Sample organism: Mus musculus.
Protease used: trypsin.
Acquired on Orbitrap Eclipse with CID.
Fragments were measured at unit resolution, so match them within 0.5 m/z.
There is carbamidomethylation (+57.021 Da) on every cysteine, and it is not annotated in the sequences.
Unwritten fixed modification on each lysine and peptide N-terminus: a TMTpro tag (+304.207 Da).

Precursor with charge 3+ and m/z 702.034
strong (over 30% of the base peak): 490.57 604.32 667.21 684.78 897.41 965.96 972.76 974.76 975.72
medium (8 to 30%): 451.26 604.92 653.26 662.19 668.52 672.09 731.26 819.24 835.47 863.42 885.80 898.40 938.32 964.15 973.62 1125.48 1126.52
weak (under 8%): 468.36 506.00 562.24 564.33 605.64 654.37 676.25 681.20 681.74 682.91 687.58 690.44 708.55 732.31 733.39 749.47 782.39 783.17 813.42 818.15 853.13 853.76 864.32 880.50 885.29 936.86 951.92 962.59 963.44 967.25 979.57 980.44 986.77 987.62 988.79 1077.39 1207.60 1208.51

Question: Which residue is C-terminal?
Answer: The residue is arginine (R).

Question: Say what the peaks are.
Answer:
- y6, 749.47
- y8 +VM, 979.57
- y8^2, 490.57
- y10 +ID, 1207.60
- y10^2, 604.32
- y11^2 +D, 662.19
- y14^2 +GQE, 819.24
- b1 +Y, 468.36
- b3 +GQ, 653.26
- b4 +E, 782.39
- b5 +D, 897.41
- b7 +ID, 1125.48
- b14^2, 965.96
- y4-NH3, 562.24
- y6-H2O, 731.26
- y7-NH3, 863.42
- b3 isotope, 654.37
- y6-H2O isotope, 732.31
- y7-NH3 isotope, 864.32
- b5 isotope, 898.40
- y8 isotope, 980.44
- b7 isotope, 1126.52

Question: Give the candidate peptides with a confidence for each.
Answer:
#1 YGQEDIDVMGLTFRR 0.99

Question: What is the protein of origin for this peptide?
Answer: S-arrestin (Sag, P20443), residues 68 to 82.

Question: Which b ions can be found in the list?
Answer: b1, b3, b4, b5, b7 and b14.

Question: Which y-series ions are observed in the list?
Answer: y6, y8, y10, y11 and y14.

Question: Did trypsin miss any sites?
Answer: Yes, 1; the enzyme did not cut after R14.